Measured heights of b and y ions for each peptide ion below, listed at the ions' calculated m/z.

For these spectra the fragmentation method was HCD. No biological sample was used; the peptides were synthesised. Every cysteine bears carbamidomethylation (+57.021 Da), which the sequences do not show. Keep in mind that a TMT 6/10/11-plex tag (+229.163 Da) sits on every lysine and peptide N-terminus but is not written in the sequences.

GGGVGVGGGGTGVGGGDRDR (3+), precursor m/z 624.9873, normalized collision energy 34
175.119  570 [y_1] / 223.627  810 [y_3(2+)] / 290.146  30 [y_2] / 338.162  30 [y_6(2+)] / 366.673  110 [y_7(2+)] / 416.207  40 [y_8(2+)] / 444.718  120 [y_9(2+)] / 495.242  60 [y_10(2+)] /
500.303  160 [b_4] / 523.752  60 [y_11(2+)] / 557.324  530 [b_5] / 580.774  80 [y_13(2+)] / 609.284  160 [y_14(2+)] / 656.393  360 [b_6] / 687.329  110 [y_16(2+)] / 713.414  150 [b_7] /
732.338  140 [y_7] / 770.436  110 [b_8] / 792.408  40 [b_18(2+)] / 793.885  50 [y_19(2+)] / 827.457  90 [b_9] / 849.922  1000 [b_19(2+)] / 884.479  60 [b_10] / 985.526  50 [b_11] /
1042.548  140 [b_12] / 1427.708  180 [b_17]

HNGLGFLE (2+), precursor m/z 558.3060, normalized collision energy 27
148.060  100 [y_1] / 261.145  340 [y_2] / 326.192  40 [b_4(2+)] / 354.703  510 [b_5(2+)] / 367.229  40 [b_1] / 408.213  30 [y_3] / 428.237  1000 [b_6(2+)] / 465.234  20 [y_4] /
481.272  20 [b_2] / 484.779  380 [b_7(2+)] / 538.294  40 [b_3] / 651.378  160 [b_4] / 708.399  250 [b_5] / 855.467  460 [b_6] / 968.552  60 [b_7]

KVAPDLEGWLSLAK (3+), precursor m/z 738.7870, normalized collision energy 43
294.218  100 [b_1(2+)] / 343.752  140 [b_2(2+)] / 376.276  280 [y_1] / 379.270  260 [b_3(2+)] / 427.797  20 [b_4(2+)] / 447.313  380 [y_2] / 485.310  1000 [b_5(2+)] / 541.852  110 [b_6(2+)] /
560.397  150 [y_3] / 587.428  160 [b_1] / 606.374  180 [b_7(2+)] / 634.884  290 [b_8(2+)] / 647.429  360 [y_4] / 686.497  90 [b_2] / 727.924  20 [b_9(2+)] / 757.534  110 [b_3] /
760.513  120 [y_5] / 946.592  10 [y_6] / 969.613  80 [b_5] / 1003.614  30 [y_7] / 1082.697  10 [b_6] / 1211.740  20 [b_7] / 1268.761  50 [b_8]

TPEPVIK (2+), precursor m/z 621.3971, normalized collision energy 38
331.218  1000 [b_1] / 343.244  140 [y_4(2+)] / 376.276  410 [y_1] / 456.292  20 [y_6(2+)] / 489.360  220 [y_2] / 557.313  170 [b_3] / 588.428  30 [y_3] / 685.481  390 [y_4] /
753.434  50 [b_5] / 814.524  30 [y_5] / 866.518  30 [b_6] / 911.576  300 [y_6]

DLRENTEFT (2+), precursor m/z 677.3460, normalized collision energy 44
120.066  180 [y_1] / 267.134  140 [y_2] / 345.197  1000 [b_1] / 372.216  90 [b_4(2+)] / 429.238  110 [b_5(2+)] / 458.281  320 [b_2] / 479.761  70 [b_6(2+)] / 544.283  180 [b_7(2+)] /
614.382  10 [b_3] / 617.817  20 [b_8(2+)] / 857.468  10 [b_5] / 1009.495  170 [y_8] / 1087.558  20 [b_7]

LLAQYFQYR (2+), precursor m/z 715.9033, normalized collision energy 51
175.119  430 [y_1] / 338.182  90 [y_2] / 343.254  1000 [b_1] / 456.338  830 [b_2] / 466.241  40 [y_3] / 527.375  720 [b_3] / 613.309  40 [y_4] / 655.434  480 [b_4] /
776.373  20 [y_5] / 818.497  40 [b_5] / 975.468  20 [y_7] / 1088.552  10 [y_8]

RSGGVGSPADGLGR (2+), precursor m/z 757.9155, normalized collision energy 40
175.119  230 [y_1] / 232.140  40 [y_2] / 386.271  80 [b_1] / 402.246  1000 [y_4] / 415.738  30 [b_7(2+)] / 464.264  20 [b_8(2+)] / 499.783  30 [b_9(2+)] / 517.273  30 [y_5] /
557.296  200 [b_10(2+)] / 585.807  120 [b_11(2+)] / 587.346  10 [b_4] / 642.349  10 [b_12(2+)] / 670.860  40 [b_13(2+)] / 685.363  60 [y_7] / 743.436  40 [b_6] / 829.416  30 [y_9] /
830.468  60 [b_7] / 927.521  10 [b_8] / 928.485  10 [y_10] / 985.506  20 [y_11] / 998.558  30 [b_9] / 1113.585  420 [b_10] / 1129.560  140 [y_13] / 1170.606  60 [b_11] /
1340.712  80 [b_13]

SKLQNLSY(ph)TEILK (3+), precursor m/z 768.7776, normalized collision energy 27
337.734  100 [b_2(2+)] / 376.276  770 [y_1] / 394.276  170 [b_3(2+)] / 458.305  410 [b_4(2+)] / 489.360  800 [y_2] / 515.326  500 [b_5(2+)] / 571.869  1000 [b_6(2+)] / 602.444  530 [y_3] /
615.385  550 [b_7(2+)] / 638.344  40 [y_8(2+)] / 731.486  310 [y_4] / 736.899  720 [b_8(2+)] / 787.423  380 [b_9(2+)] / 832.534  450 [y_5] / 851.945  870 [b_10(2+)] / 908.487  660 [b_11(2+)] /
965.029  270 [b_12(2+)] / 994.565  50 [y_12(2+)] / 1029.646  50 [b_5] / 1162.596  200 [y_7] / 1275.680  70 [y_8]

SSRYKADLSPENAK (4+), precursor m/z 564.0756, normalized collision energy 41
280.671  30 [b_3(2+)] / 317.202  10 [b_1] / 360.890  10 [b_5(3+)] / 376.276  380 [y_1] / 384.569  10 [b_6(3+)] / 394.229  70 [y_5(2+)] / 404.234  20 [b_2] / 422.912  1000 [b_7(3+)] /
447.313  300 [y_2] / 460.606  50 [b_8(3+)] / 489.617  130 [b_9(3+)] / 521.968  60 [b_10(3+)] / 560.335  60 [b_3] / 561.356  390 [y_3] / 564.982  200 [b_11(3+)] / 565.322  170 [y_11(3+)] /
576.351  20 [b_6(2+)] / 602.997  70 [b_12(3+)] / 626.676  10 [b_13(3+)] / 633.864  400 [b_7(2+)] / 646.367  10 [y_13(3+)] / 690.398  210 [y_4] / 733.922  120 [b_9(2+)] / 787.451  90 [y_5] /
846.970  40 [b_11(2+)] / 847.480  40 [y_11(2+)] / 874.483  20 [y_6] / 903.991  20 [b_12(2+)] / 987.567  40 [y_7]

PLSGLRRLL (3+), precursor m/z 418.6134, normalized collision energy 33
132.102  184 [y_1] / 245.186  82 [y_2] / 279.198  41 [y_4(2+)] / 327.223  245 [b_1] / 335.740  41 [y_5(2+)] / 364.250  61 [y_6(2+)] / 401.287  163 [y_3] / 407.767  82 [y_7(2+)] /
427.276  224 [b_6(2+)] / 440.307  1000 [b_2] / 464.309  61 [y_8(2+)] / 505.327  102 [b_7(2+)] / 527.339  286 [b_3] / 557.388  41 [y_4] / 561.869  41 [b_8(2+)] / 584.361  571 [b_4] /
697.445  41 [b_5] / 814.526  41 [y_7]

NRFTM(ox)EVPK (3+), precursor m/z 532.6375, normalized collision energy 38
237.168  240 [y_2(2+)] / 250.661  70 [b_2(2+)] / 324.195  10 [b_3(2+)] / 344.213  20 [b_1] / 374.719  30 [b_4(2+)] / 376.276  150 [y_1] / 448.237  20 [b_5(2+)] / 473.328  1000 [y_2] /
500.314  10 [b_2] / 512.758  180 [b_6(2+)] / 548.799  40 [y_7(2+)] / 562.292  70 [b_7(2+)] / 572.397  90 [y_3] / 701.440  20 [y_4] / 1024.508  20 [b_6] / 1123.577  20 [b_7]

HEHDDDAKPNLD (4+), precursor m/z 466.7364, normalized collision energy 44
134.045  150 [y_1] / 247.129  80 [y_2] / 248.639  30 [b_2(2+)] / 288.466  20 [b_5(3+)] / 317.169  440 [b_3(2+)] / 326.809  10 [b_6(3+)] / 361.172  20 [y_3] / 367.229  590 [b_1] /
374.682  520 [b_4(2+)] / 432.196  500 [b_5(2+)] / 458.225  40 [y_4] / 469.574  190 [b_8(3+)] / 489.709  1000 [b_6(2+)] / 496.272  770 [b_2] / 525.228  120 [b_7(2+)] / 633.331  80 [b_3] /
703.857  20 [b_8(2+)] / 748.358  40 [b_4] / 749.355  10 [y_11(2+)] / 863.385  20 [b_5] / 978.411  30 [b_6] / 1049.449  20 [b_7]

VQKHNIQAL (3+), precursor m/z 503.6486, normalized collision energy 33
132.102  186 [y_1] / 203.139  163 [y_2] / 329.239  23 [b_1] / 331.198  93 [y_3] / 407.781  209 [b_3(2+)] / 476.311  651 [b_4(2+)] / 533.332  1000 [b_5(2+)] / 589.874  628 [b_6(2+)] /
653.903  256 [b_7(2+)] / 689.422  47 [b_8(2+)]